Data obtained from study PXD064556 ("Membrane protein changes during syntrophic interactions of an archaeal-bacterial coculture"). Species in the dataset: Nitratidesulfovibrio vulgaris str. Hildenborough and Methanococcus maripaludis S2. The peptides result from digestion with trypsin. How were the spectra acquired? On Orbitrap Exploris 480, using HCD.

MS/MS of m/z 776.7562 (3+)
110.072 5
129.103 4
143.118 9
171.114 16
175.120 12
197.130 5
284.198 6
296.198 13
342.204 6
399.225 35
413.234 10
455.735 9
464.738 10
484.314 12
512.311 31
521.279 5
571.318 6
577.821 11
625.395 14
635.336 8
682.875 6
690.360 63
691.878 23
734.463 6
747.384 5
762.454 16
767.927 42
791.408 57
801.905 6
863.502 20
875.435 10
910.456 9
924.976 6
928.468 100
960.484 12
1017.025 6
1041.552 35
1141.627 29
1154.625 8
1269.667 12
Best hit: VPVIAVFSEGGSGGAEAIGLADRR, very likely, 90%
Modifications: none; Formula: C101H166N30O33; Theoretical neutral mass: 2327.2234 Da; Intensity explained: 10%; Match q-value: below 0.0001; Species: Nitratidesulfovibrio vulgaris; Measured neutral mass: 2327.247 Da; Order taken from the database: V1-P2, S8-R23
Identified fragments:
ion	m/z
y1	175.120
y17 2+	801.905
y18 2+	875.435
y19 2+	924.976
y20 2+	960.484
y21 2+	1017.025
b2	197.130
b3	296.198
Looks chimeric with: AVLDLLHTPAFAER [z=2] - b2 171.114, b3 284.198, b4 399.225, b5 512.311, b6 625.395, y6 690.360, b7 762.454, y7 791.408, b8 863.502, y8 928.468, y9 1041.552, y11 1269.667